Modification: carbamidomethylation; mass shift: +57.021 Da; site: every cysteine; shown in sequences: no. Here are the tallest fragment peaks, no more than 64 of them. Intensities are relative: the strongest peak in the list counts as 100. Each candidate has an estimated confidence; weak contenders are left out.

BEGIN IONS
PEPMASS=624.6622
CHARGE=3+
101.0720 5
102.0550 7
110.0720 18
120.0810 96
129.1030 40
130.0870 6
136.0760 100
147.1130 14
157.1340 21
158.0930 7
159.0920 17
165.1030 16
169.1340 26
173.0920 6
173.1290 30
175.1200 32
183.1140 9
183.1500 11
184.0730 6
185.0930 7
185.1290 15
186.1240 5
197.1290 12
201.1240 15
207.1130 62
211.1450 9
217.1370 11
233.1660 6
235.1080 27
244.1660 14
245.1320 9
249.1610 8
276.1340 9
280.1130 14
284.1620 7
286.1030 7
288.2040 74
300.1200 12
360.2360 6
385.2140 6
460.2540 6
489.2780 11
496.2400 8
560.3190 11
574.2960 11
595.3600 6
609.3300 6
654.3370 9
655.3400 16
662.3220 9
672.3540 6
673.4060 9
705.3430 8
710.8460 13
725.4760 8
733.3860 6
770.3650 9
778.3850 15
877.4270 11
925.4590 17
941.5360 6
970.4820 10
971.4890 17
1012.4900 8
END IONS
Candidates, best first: {"ALLDPSDIAVTATDSSAPK": "90%"}
Modified residues: none | Elemental formula: C80H134N20O31 | Precursor mass error: +6.6 ppm | Explained intensity: 12% | Protein match: HTH APSES-type domain-containing protein (NCU06560, Q7S9H5) | Protein's organism: Neurospora crassa | Measured neutral mass: 1870.965 Da
Peak annotations: 147.1130 -> y1 +K; 244.1660 -> y2 +P; 705.3430 -> y7; 877.4270 -> y9 +TA; 185.1290 -> b2 +AL; 129.1030 -> y1-H2O; 130.0870 -> y1-NH3; 157.1340 -> a2

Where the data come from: Derived from Neurospora crassa. Conditions of this sample: strain: FGSC 2489; genotype: wild type; medium: Vogel's salts, pre-grown on 2% sucrose; treatment: D-xylose; dose: 2 mM; time: 2 minute. Protease used: trypsin. Recorded on Q Exactive.